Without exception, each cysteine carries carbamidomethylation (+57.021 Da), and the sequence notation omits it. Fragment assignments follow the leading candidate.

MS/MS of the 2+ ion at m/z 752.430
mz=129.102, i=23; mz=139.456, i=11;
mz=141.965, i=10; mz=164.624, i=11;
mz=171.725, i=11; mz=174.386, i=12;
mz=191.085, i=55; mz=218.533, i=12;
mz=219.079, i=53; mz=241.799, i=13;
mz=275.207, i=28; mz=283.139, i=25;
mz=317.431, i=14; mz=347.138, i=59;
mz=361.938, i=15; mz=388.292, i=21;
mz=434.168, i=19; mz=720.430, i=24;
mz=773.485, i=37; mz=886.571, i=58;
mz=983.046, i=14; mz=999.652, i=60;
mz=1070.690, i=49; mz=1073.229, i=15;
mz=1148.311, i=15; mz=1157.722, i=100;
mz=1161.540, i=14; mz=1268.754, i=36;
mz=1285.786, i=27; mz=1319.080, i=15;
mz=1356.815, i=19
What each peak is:
- 275.207: y2 +KK
- 388.292: y3 +L
- 773.485: y7
- 886.571: y8 +L
- 999.652: y9 +L
- 1070.690: y10 +A
- 1157.722: y11 +S
- 1285.786: y12 +Q
- 1356.815: y13 +A
- 219.079: b2 +M(ox)A
- 347.138: b3 +Q
- 434.168: b4 +S
- 129.102: y1-H2O
- 1268.754: y12-NH3
- 283.139: b3-CH4SO
- 191.085: a2
- 720.430: parent-CH4SO 2+
Match: M(ox)AQSALLNASILKK 0.99
Mods: oxidation on M1; Elemental formula: C65H118N18O20S; Calculated monoisotopic mass: 1502.8490 Da; Measured neutral mass: 1502.845 Da

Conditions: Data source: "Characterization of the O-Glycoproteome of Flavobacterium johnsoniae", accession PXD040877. This one is from Flavobacterium johnsoniae UW101. Sample details: strain: UW101; extract: SDS-PAGE gel bands, trypsin digest. Protease for the digest: trypsin. The peptides were measured on Orbitrap Fusion Lumos.